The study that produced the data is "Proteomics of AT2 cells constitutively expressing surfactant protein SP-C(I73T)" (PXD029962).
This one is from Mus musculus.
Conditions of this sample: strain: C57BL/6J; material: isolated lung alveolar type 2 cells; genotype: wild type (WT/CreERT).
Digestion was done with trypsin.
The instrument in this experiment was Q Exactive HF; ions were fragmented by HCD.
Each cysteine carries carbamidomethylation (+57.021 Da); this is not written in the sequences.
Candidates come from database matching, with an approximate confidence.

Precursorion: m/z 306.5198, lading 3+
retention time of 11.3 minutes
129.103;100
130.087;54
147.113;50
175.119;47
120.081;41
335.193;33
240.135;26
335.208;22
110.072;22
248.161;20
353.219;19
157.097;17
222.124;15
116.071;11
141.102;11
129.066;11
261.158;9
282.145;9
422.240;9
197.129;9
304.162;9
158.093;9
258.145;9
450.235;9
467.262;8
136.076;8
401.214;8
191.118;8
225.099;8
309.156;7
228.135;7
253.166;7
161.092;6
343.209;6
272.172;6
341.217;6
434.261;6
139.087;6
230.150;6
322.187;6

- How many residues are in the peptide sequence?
  The peptide is 8 residues long.

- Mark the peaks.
  116.071 y2-NH3^2
120.081 b2-H2O^2
129.103 y1-H2O
130.087 y1-NH3
147.113 y1
228.135 int LN
230.150 y2-H2O
240.135 b2-NH3
248.161 y2
322.187 y6-H2O^2
335.193 y3
353.219 b3-NH3
434.261 y4
467.262 b4-NH3

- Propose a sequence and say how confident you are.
  QKLNVSTK (confidence 99%)